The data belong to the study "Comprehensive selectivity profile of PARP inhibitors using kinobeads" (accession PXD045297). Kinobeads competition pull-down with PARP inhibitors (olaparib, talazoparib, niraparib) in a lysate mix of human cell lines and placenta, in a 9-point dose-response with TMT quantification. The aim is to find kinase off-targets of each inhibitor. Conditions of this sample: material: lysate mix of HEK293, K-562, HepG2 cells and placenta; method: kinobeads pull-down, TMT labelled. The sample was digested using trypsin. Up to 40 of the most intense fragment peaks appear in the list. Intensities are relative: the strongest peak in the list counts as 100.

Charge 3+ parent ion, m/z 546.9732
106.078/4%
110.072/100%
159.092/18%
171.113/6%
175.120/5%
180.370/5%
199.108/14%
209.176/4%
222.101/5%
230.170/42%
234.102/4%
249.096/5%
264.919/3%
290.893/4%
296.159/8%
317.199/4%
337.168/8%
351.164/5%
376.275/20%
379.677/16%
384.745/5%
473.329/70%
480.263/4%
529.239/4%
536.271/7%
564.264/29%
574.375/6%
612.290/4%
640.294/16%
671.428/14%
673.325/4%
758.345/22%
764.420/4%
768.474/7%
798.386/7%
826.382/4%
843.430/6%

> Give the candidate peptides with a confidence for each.
[+229.1629]-SSC[+57.0215]HGLPPTPK[+229.1629] (0.99)

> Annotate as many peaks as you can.
imm. H (110.072) | y2 (473.329) | tag ion (230.170) | b3 (564.264) | b5 (758.345) | y1 (376.275) | b5++ (379.677) | internal-PT (199.108) | y4 (671.428) | internal-PPT (296.159) | y5 (768.474) | a3 (536.271) | internal-GL (171.113) | y3 (574.375) | b4++ (351.164) | y5++ (384.745) | b1 (317.199)

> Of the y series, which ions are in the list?
y1, y2, y3, y4 and y5.

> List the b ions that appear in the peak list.
b1, b3, b4 and b5.